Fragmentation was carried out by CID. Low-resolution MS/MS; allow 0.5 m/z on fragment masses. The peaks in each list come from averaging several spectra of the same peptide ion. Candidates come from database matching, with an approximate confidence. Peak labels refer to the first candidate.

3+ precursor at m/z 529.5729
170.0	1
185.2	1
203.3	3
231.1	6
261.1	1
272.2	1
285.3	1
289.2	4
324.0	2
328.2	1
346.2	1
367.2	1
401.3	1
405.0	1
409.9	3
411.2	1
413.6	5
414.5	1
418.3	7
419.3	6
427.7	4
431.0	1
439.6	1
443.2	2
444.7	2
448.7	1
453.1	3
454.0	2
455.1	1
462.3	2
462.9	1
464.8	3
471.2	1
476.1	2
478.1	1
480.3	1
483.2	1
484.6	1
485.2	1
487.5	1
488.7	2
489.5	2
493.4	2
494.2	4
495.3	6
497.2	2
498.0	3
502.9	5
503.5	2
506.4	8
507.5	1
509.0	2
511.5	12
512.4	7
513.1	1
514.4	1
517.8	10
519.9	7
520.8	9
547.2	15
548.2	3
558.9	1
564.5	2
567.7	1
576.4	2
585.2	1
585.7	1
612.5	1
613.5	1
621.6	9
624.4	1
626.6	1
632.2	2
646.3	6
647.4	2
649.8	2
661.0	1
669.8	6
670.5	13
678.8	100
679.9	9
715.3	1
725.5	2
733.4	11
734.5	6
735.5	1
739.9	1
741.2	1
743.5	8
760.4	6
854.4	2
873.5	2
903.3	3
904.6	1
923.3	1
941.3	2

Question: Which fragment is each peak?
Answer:
289.2	y2 +NR
418.3	y3 +E
646.3	y5 +VE
733.4	y6 +S
564.5	y10++
621.6	y11++ +N
678.8	y12++ +D
743.5	y13++ +E
231.1	b2 +TE
854.4	b8
427.7	b8++
520.8	y9++ or b10++
547.2	y4 or b5
647.4	y5 M+1
734.5	y6 M+1

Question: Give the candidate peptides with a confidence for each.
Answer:
#1 TEDNSHGLSVEENR, high, 99%